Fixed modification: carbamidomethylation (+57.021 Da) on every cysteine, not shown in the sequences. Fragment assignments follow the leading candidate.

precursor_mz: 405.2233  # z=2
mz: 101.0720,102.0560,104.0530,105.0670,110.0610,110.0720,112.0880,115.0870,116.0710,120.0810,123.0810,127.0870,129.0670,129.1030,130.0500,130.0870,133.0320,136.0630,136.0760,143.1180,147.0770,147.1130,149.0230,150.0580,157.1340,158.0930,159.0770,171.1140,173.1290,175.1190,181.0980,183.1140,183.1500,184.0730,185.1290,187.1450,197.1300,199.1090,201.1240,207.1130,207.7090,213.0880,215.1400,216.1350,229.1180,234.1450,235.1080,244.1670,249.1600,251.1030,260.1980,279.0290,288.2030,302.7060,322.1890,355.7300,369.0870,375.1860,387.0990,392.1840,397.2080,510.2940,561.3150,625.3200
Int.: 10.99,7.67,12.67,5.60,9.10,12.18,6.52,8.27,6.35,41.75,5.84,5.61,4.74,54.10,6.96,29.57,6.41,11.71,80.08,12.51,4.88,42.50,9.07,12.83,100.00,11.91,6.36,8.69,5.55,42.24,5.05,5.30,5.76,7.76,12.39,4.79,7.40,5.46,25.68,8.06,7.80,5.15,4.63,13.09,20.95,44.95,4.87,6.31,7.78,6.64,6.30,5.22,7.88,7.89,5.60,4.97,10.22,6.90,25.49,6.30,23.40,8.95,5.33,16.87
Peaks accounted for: 147.1130 [y1]; 234.1450 [y2]; 397.2080 [y3]; 510.2940 [y4]; 625.3200 [y5]; 185.1290 [b2]; 129.1030 [y1-H2O]; 130.0870 [y1-NH3]; 216.1350 [y2-H2O]; 157.1340 [a2]; 392.1840 [internal-DLY]; 136.0760 [Imm-Y]
Best match: AIDLYSK
Match confidence: 99%
Mods: none
Mass error: -1.3 ppm
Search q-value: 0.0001
Protein: Mitochondrial import receptor subunit tom70 (tom70, P23231)
Residues: 155-161
Taxon: Neurospora crassa
Precursor neutral mass: 808.432 Da
Order taken from the database: A1-I2

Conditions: Sample organism: Neurospora crassa. The protease here was trypsin. The spectra were recorded on Q Exactive.